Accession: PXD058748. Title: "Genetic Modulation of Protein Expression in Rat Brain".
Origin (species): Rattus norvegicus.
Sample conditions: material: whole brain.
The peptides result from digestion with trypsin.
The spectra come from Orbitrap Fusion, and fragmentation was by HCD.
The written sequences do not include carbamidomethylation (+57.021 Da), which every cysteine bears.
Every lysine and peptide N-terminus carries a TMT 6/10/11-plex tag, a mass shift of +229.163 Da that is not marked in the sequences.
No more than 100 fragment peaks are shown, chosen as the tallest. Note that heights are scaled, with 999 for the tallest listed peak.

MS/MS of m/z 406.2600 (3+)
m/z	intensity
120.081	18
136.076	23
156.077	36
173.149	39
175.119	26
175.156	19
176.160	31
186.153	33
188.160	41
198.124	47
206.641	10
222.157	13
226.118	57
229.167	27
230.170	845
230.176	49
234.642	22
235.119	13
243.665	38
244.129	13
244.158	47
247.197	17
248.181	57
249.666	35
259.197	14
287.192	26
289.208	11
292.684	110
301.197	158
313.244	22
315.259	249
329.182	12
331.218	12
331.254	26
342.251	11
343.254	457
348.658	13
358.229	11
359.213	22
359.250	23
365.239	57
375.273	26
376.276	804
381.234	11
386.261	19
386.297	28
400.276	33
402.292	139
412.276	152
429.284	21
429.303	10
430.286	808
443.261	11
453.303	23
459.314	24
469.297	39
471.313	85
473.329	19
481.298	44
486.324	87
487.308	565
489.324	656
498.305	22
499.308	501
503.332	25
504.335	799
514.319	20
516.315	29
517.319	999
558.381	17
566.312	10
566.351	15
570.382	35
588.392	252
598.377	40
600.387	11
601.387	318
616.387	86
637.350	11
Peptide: LSSVPQK
Chance of being right: 95%
Mods: only the fixed ones | Molecular formula: C49[13C]8H99N11[15N]2O15 | Calculated monoisotopic mass: 1215.7593 Da | Intensity explained: 86% | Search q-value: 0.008 | Protein: Autophagy related 2B (Atg2b, F1MAF8) | Protein's organism: Rattus norvegicus | Measured neutral mass: 1215.758 Da | Order not shown by the fragments: none
Peak assignments: 198.124 is internal-PQ-CO | 226.118 is internal-PQ | 230.170 is intact tag | 244.158 is y2-NH3++ | 292.684 is y3-NH3++ | 301.197 is y3++ | 315.259 is a1 | 343.254 is b1 | 359.250 is y1-NH3 | 376.276 is y1 | 402.292 is a2 | 412.276 is b2-H2O | 430.286 is b2 | 486.324 is y2-H2O | 487.308 is y2-NH3 | 489.324 is a3 | 499.308 is b3-H2O | 504.335 is y2 | 517.319 is b3 | 588.392 is a4 | 598.377 is b4-H2O | 601.387 is y3 | 616.387 is b4